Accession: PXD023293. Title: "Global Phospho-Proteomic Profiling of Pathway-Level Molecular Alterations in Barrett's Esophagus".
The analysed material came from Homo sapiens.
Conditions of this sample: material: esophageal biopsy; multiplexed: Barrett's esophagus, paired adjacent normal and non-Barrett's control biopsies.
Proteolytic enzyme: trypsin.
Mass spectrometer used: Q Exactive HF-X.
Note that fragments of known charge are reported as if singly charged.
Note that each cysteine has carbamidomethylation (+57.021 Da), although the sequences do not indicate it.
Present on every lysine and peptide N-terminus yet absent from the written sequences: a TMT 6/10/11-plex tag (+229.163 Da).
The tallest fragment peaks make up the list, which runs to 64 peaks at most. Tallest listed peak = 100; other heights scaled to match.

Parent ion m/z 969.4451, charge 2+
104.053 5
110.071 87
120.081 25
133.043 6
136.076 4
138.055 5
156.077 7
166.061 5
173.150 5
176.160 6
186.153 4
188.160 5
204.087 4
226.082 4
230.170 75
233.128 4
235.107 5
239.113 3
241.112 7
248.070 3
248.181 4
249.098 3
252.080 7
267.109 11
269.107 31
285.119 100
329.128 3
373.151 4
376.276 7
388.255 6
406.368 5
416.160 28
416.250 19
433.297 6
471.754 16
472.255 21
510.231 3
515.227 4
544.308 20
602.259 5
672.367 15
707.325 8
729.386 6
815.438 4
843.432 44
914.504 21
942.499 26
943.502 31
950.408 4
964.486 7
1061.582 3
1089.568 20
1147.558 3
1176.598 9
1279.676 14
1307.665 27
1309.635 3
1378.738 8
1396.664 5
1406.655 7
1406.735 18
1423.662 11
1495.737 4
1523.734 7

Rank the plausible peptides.
WQQGNVFSCSVMHE
Posterior probability: 99%

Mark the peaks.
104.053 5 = imm M
110.071 87 = imm H
120.081 25 = imm F
133.043 6 = imm C(cam)
136.076 4 = n/a
138.055 5 = n/a
156.077 7 = n/a
166.061 5 = n/a
173.150 5 = n/a
176.160 6 = n/a
186.153 4 = n/a
188.160 5 = n/a
204.087 4 = n/a
226.082 4 = n/a
230.170 75 = whole tag
233.128 4 = n/a
235.107 5 = int. FS
239.113 3 = n/a
241.112 7 = int. MH-CO
248.070 3 = int. SC
248.181 4 = n/a
249.098 3 = n/a
252.080 7 = n/a
267.109 11 = y2-H2O
269.107 31 = int. MH
285.119 100 = y2
329.128 3 = n/a
373.151 4 = n/a
376.276 7 = n/a
388.255 6 = a1
406.368 5 = n/a
416.160 28 = y3
416.250 19 = b1
433.297 6 = n/a
471.754 16 = n/a
472.255 21 = n/a
510.231 3 = n/a
515.227 4 = y4
544.308 20 = b2
602.259 5 = y5
672.367 15 = b3
707.325 8 = n/a
729.386 6 = b4
815.438 4 = a5
843.432 44 = b5
914.504 21 = a6
942.499 26 = b6
943.502 31 = b6 isotope
950.408 4 = n/a
964.486 7 = n/a
1061.582 3 = n/a
1089.568 20 = b7
1147.558 3 = n/a
1176.598 9 = b8
1279.676 14 = n/a
1307.665 27 = n/a
1309.635 3 = n/a
1378.738 8 = n/a
1396.664 5 = n/a
1406.655 7 = n/a
1406.735 18 = n/a
1423.662 11 = b10
1495.737 4 = n/a
1523.734 7 = n/a

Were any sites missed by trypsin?
No.

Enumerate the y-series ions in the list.
y2, y3, y4 and y5.

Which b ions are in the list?
b1, b2, b3, b4, b5, b6, b7, b8 and b10.